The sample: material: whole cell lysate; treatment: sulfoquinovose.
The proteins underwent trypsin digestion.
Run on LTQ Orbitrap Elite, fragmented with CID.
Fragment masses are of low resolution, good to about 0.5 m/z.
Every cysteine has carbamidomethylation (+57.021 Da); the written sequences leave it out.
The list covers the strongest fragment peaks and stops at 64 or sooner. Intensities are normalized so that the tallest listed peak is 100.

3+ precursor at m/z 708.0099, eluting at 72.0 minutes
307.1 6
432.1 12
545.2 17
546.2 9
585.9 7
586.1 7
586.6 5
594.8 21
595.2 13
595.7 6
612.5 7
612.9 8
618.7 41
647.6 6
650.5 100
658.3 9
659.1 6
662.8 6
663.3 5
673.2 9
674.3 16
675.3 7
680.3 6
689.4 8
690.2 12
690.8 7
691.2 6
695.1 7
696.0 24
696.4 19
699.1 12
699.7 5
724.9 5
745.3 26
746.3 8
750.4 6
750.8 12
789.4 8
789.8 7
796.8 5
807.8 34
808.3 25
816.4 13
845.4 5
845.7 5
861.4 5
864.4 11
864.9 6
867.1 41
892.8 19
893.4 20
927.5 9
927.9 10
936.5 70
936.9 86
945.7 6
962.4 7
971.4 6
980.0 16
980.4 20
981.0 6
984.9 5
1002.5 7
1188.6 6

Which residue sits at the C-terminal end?
Arginine (R)

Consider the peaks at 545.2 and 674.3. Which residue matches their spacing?
Gap: 129.1 | Match: glutamate (E) | Residue mass: 129.0

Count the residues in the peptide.
20 amino acid residues.

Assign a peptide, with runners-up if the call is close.
YSSGLDAIHTNFAAEIEAGR, probability 99%

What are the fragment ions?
{"y18^2": 936.5, "y15^2": 807.8, "y7": 745.3, "y19^2": 980.4, "y17^2": 893.4, "y5": 545.2, "y6": 674.3, "y8": 816.4, "a6": 595.2, "y14^2": 750.8, "y4": 432.1, "y16^2": 864.4, "y18-18^2": 927.5, "y12^2": 658.3, "b13^2": 689.4, "b15^2 or b8-18": 789.4, "y7 isotope": 746.3, "y6 isotope": 675.3, "b13-18^2": 680.3, "b14^2": 724.9}

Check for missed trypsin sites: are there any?
Count: 0.

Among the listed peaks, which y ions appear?
y4, y5, y6, y7, y8, y12, y14, y15, y16, y17, y18 and y19.

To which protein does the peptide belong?
Class I SAM-dependent methyltransferase (ELI03_06945, A0A4Q8Y1A1, Rhizobium leguminosarum), residues 80 to 99; number of other genes with the same peptide: 1.

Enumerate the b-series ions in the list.
b13 and b14.